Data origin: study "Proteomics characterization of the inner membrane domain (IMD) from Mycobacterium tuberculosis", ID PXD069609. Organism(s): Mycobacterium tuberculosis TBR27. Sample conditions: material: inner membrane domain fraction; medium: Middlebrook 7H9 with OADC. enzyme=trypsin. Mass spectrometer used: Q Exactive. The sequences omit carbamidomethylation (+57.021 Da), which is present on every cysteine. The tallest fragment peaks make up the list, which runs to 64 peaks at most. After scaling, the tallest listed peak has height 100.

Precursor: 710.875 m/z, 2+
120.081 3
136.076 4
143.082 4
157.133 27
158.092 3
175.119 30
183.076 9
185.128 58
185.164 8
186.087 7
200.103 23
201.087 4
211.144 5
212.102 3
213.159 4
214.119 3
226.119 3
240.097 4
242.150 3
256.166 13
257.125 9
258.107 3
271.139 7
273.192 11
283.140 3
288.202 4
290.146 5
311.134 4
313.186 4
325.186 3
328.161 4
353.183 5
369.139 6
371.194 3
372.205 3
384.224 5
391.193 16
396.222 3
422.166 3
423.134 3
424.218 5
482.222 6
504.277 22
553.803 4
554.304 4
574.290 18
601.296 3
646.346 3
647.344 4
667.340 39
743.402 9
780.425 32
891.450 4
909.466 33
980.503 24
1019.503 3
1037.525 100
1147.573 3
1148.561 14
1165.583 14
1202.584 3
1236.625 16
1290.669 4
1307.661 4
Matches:
* LAAQGAELYLTDR, 99%
Formula: C62H101N17O21
Theoretical neutral mass: 1419.7358 Da
Share of listed intensity explained: 82%
Neutral mass: 1419.735 Da
Stretches of unproven order: none
Fragment matches:
120.081 3 unknown
136.076 4 imm(Y)
143.082 4 internal AA
157.133 27 a2+
158.092 3 y1-NH3+
175.119 30 y1+
183.076 9 internal AE-H2O
185.128 58 b2+
185.164 8 unknown
186.087 7 internal QG
200.103 23 internal AQ
201.087 4 internal AE
211.144 5 unknown
212.102 3 unknown
213.159 4 unknown
214.119 3 unknown
226.119 3 unknown
240.097 4 internal GAE-H2O
242.150 3 unknown
256.166 13 b3+
257.125 9 internal AQG
258.107 3 internal GAE
271.139 7 internal AAQ
273.192 11 unknown
283.140 3 unknown
288.202 4 unknown
290.146 5 y2+
311.134 4 unknown
313.186 4 unknown
325.186 3 unknown
328.161 4 internal AAQG
353.183 5 unknown
369.139 6 unknown
371.194 3 internal GAEL
372.205 3 unknown
384.224 5 b4+
391.193 16 y3+
396.222 3 unknown
422.166 3 unknown
423.134 3 unknown
424.218 5 b5-NH3+
482.222 6 unknown
504.277 22 y4+
553.803 4 unknown
554.304 4 unknown
574.290 18 y10-H2O++
601.296 3 unknown
646.346 3 unknown
647.344 4 unknown
667.340 39 y5+
743.402 9 unknown
780.425 32 y6+
891.450 4 y7-H2O+
909.466 33 y7+
980.503 24 y8+
1019.503 3 unknown
1037.525 100 y9+
1147.573 3 y10-H2O+
1148.561 14 y10-NH3+
1165.583 14 y10+
1202.584 3 unknown
1236.625 16 y11+
1290.669 4 unknown
1307.661 4 y12+